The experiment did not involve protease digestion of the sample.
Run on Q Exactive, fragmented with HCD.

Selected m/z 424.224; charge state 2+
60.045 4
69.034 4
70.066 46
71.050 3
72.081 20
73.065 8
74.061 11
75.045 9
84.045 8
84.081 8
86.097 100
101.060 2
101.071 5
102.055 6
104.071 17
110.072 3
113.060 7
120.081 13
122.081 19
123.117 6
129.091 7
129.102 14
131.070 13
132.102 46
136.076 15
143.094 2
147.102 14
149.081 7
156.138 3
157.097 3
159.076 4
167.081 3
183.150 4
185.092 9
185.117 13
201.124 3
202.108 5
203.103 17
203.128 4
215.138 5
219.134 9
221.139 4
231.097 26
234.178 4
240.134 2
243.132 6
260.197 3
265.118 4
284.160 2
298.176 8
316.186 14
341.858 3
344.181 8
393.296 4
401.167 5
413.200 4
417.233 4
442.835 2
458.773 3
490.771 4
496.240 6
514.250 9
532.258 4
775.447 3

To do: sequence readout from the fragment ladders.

Precursor (2+) at m/z 424.224: neutral mass 846.433 Da.

With water plus a proton (19.018) as the starting point, the y ladder from the C-terminus reads:
y1 132.102: +113.084 = L/I
y2 219.134: +87.032 = S
y3 316.186: +97.052 = P
y4 417.233: +101.047 = T
Remainder from the last y ion to MH+: 430.21 = an unread stretch

Series: b; read from: N-terminus; start: a proton (1.007):
b2 231.097: +230.090 = a gap that fits E + T, or M + V (order open)
b3 344.181: +113.084 = L/I
b5 532.258: +188.077 = a gap that fits G + M, or S + T (order open)
The last b ion falls 297.17 short of MH+ minus water, which corresponds to an unread stretch

Between the cleavages of b 344.181 and y 417.233, by the precursor mass: 87.03 = S

Putting the steps together: {230.090}LSTPSL. This is not a full sequence. L is written for L/I.

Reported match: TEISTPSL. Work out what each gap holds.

230.090 = TE (calculated 230.090)
Its calculated mass is 846.433 Da, and the precursor gives 846.433.

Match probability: 0.98
Interpreted peaks: {"S immonium": 60.045, "P immonium": 70.066, "a(1)": 74.061, "E-H2O immonium": 84.045, "L/I immonium": 86.097, "E immonium": 102.055, "y(1)": 132.102, "int(PS-CO)": 157.097, "int(PS-H2O)": 167.081, "int(PS)": 185.092, "y(2)-H2O": 201.124, "a(2)": 203.103, "int(EI-CO)": 215.138, "y(2)": 219.134, "b(2)": 231.097, "int(EI)": 243.132, "y(3)-H2O": 298.176, "y(3)": 316.186, "b(3)": 344.181, "b(4)-H2O": 413.200, "y(4)": 417.233, "b(5)-H2O": 514.250, "b(5)": 532.258}